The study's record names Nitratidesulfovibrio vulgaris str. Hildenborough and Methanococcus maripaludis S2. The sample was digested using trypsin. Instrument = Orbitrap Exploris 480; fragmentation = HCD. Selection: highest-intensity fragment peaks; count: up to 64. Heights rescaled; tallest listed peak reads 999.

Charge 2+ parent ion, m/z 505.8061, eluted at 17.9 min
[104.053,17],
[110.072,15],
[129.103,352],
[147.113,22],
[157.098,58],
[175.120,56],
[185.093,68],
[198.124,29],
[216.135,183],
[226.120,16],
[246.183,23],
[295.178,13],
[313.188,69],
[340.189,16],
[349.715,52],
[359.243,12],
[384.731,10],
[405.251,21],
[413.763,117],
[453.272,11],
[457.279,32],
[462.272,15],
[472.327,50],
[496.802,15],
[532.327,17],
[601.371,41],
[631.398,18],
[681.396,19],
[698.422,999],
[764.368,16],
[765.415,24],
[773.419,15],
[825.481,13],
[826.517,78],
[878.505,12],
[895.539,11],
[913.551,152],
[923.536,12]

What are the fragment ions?
y1 +R 175.120
y3 +LA 359.243
y4 +L 472.327
y5 +E 601.371
y6 +P 698.422
y6++ 349.715
y7 +K 826.517
y7++ 413.763
y8 +S 913.551
y8++ 457.279
b2 +PS 185.093
b3 +K 313.188
y6-NH3 681.396
y7-NH3++ 405.251
y8-H2O 895.539
b3-H2O 295.178
a2 157.098
precursor-H2O++ 496.802
internal SK-H2O 198.124
internal SK 216.135
internal PEL 340.189
internal PELL 453.272

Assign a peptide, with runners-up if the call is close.
PSKPELLAR
Reliability: very high, 99%
Lower-ranked matches: none

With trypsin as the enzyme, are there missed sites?
It has none.

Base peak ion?
The peak at m/z 698.422 is the ion y6, which here means the last 6 residues (PELLAR), charge 1+.